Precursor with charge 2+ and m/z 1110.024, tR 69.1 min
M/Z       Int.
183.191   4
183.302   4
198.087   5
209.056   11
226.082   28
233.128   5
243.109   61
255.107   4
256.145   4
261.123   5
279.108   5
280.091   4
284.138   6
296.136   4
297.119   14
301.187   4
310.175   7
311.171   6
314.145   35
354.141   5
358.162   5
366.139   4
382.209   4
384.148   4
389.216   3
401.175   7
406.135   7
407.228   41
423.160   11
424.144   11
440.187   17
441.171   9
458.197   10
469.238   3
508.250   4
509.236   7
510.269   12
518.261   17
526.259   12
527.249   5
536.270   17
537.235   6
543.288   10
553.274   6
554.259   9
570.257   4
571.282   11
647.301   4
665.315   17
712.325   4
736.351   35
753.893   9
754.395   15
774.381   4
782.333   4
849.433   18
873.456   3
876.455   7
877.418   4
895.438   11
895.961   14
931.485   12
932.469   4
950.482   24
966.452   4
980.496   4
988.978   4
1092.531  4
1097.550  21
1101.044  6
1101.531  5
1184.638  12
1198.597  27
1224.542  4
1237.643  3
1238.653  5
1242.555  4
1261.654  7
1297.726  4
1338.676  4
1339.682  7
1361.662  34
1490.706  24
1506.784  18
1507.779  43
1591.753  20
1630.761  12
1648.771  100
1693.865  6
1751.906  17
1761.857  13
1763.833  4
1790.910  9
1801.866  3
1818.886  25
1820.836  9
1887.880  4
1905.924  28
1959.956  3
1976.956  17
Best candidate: NQASGIGTEYTFTLAEEPYK (almost certain)
Modified residues: none
Elemental formula: C99H147N23O35
Theoretical neutral mass: 2218.0430 Da
Protein: Putative lipoprotein (PBR_1844, D8DUU1)
Position in protein: 88-107
Neutral mass: 2218.033 Da
Order not shown by the fragments: N1-Q2, Y19-K20
Interpreted peaks: 226.082 [b2-NH3] | 233.128 [internal PY-CO] | 243.109 [b2] | 261.123 [internal PY] | 296.136 [b3-H2O] | 297.119 [b3-NH3] | 310.175 [y2] | 314.145 [b3] | 384.148 [b4-NH3] | 389.216 [y3-H2O] | 401.175 [b4] | 407.228 [y3] | 440.187 [b5-H2O] | 441.171 [b5-NH3] | 458.197 [b5] | 518.261 [y4-H2O] | 536.270 [y4] | 543.288 [a6] | 553.274 [b6-H2O] | 554.259 [b6-NH3] | 571.282 [b6] | 647.301 [y5-H2O] | 665.315 [y5] | 712.325 [b8-NH3] | 736.351 [y6] | 849.433 [y7] | 932.469 [y8-H2O] | 950.482 [y8] | 988.978 [y18²⁺] | 1097.550 [y9] | 1198.597 [y10] | 1361.662 [y11] | 1490.706 [y12] | 1591.753 [y13] | 1630.761 [y14-H2O] | 1648.771 [y14] | 1761.857 [y15] | 1801.866 [y16-NH3] | 1818.886 [y16] | 1905.924 [y17] | 1976.956 [y18]
Probably co-isolated: LEDAPWPATKEELIDYATR, 2+, precursor 1109.55. Ions: 358.162 [b3] | 510.269 [y4] | 1237.643 [y10] | 1506.784 [y13]

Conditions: Taxon: Segatella baroniae B14. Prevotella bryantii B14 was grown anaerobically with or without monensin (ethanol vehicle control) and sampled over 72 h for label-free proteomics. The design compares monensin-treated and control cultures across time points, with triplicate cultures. Experimental condition: strain: B14; material: cells; medium: M2-B. Peptides were produced with trypsin as the protease. Fragmentation was carried out by HCD, with Q Exactive HF as the instrument.